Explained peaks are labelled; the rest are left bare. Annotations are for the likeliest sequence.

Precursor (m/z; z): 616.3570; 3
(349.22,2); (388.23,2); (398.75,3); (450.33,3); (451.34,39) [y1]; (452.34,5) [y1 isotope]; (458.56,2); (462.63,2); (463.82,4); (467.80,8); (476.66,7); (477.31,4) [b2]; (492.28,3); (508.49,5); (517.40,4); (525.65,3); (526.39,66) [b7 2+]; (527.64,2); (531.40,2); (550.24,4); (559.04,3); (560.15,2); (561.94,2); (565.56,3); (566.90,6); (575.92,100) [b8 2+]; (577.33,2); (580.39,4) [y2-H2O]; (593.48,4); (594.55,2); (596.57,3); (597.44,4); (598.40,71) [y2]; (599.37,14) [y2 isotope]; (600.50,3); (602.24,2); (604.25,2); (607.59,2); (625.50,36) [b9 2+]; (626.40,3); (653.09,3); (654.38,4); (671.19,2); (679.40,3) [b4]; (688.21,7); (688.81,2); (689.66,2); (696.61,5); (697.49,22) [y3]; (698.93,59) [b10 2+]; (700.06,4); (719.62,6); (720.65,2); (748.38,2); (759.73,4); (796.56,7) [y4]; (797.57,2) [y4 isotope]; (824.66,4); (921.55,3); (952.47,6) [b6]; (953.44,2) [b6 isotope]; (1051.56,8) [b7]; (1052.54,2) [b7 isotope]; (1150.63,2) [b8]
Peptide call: (tmtpro)-ATN(deam)SSWVVVFK(tmtpro)
Match probability: 95%
Other possibilities: none
Modified residues: a TMTpro tag on the N-terminus, deamidation on N3 and a TMTpro tag on K11
Formula: C74[13C]14H137N15[15N]4O23
Error: +0.3 ppm
Intensity explained: 76%
Protein's organism: Homo sapiens
Neutral mass: 1846.049 Da

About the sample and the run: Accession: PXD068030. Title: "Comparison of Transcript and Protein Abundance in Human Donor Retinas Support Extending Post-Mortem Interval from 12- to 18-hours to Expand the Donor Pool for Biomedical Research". Taxon: Homo sapiens. Conditions of this sample: material: retina (macular punch inferior to fovea); mixed in multiplex: post-mortem interval 12 h and 18 h, 7 donors; fraction: high pH fraction 32% acetonitrile. Digestion of the proteins employed trypsin. Spectra were acquired by CID fragmentation; the instrument was Orbitrap Eclipse. Expect fragment mass errors of up to 0.5 m/z.